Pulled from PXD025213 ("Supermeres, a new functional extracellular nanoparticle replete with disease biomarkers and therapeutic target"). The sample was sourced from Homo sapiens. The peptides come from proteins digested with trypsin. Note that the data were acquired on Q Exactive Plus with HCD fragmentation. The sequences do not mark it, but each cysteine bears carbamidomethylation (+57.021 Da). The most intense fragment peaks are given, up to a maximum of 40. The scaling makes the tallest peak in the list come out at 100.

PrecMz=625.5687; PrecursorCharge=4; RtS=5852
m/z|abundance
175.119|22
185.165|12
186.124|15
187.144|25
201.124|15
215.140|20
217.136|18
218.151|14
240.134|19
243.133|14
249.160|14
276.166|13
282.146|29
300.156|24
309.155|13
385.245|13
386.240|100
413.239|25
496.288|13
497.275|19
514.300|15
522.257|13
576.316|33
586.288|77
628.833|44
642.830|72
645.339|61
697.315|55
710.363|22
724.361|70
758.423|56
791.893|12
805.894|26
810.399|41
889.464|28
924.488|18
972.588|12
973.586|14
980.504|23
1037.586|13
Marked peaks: y4 = 386.240; b12²⁺ = 586.288; b13²⁺ = 642.830; b14²⁺ = 724.361; y6 = 645.339; y7 = 758.423; b5 = 576.316; y8 = 889.464; b15²⁺ = 805.894; b2-NH3 = 240.134; y5-NH3 = 497.275; y5 = 514.300; y2-NH3 = 201.124; y2 = 218.151; b10²⁺ = 522.257
Rank 1: KQYVGAAHGMAGIYYMLMQPAAK, firm
Molecular formula: C113H175N29O29S3
Calculated mass: 2498.2273 Da
Mass error: +7.4 ppm
Backbone bonds with an ion: 11 of 22
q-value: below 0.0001
From protein: LanC-like protein 2 (LANCL2, Q9NS86)
Protein positions: 257-279
Organism: Homo sapiens
Neutral mass: 2498.246 Da